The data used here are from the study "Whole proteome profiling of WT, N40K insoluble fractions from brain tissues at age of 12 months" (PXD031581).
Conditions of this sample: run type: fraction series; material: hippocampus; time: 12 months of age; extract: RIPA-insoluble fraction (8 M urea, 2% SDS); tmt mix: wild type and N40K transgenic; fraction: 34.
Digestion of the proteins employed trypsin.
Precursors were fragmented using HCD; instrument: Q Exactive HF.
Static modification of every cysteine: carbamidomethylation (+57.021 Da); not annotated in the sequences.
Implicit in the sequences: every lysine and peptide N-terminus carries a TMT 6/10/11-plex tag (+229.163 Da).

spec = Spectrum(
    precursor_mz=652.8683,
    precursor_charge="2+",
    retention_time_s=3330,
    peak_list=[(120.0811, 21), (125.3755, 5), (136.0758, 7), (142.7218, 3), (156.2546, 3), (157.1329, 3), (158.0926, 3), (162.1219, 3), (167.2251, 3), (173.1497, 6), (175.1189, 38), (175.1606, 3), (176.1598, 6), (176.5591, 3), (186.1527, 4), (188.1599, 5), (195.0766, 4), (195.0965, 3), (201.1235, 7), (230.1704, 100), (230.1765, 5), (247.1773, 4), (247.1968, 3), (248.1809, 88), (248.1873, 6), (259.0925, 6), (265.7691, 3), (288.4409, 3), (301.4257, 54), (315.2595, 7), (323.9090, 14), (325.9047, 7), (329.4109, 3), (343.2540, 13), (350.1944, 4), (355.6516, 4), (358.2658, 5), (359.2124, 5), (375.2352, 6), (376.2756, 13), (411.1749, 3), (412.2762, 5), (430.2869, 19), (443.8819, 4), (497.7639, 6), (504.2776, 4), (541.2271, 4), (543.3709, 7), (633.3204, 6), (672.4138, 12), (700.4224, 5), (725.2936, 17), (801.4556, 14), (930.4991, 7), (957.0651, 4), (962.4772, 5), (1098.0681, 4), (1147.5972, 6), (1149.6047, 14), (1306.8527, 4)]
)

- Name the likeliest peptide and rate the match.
  LSLEEELSR
Certainty: 0.99

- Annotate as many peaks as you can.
  m/z 158.0926: y1-NH3
m/z 175.1189: y1
m/z 230.1704: tag ion
m/z 315.2595: a1
m/z 343.2540: b1
m/z 375.2352: y3
m/z 412.2762: b2-H2O
m/z 430.2869: b2
m/z 504.2776: y4
m/z 543.3709: b3
m/z 633.3204: y5
m/z 672.4138: b4
m/z 801.4556: b5
m/z 930.4991: b6
m/z 962.4772: y8

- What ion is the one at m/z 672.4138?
  m/z 672.4138 corresponds to b4, i.e. the first 4 residues (LSLE), charge 1+.

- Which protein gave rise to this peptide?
  Leucine-rich repeat-containing protein 45 (Lrrc45, Q8CIM1), residues 463 to 471.

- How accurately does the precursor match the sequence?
  Since the calculated m/z is 652.8666, the error works out to +2.6 ppm.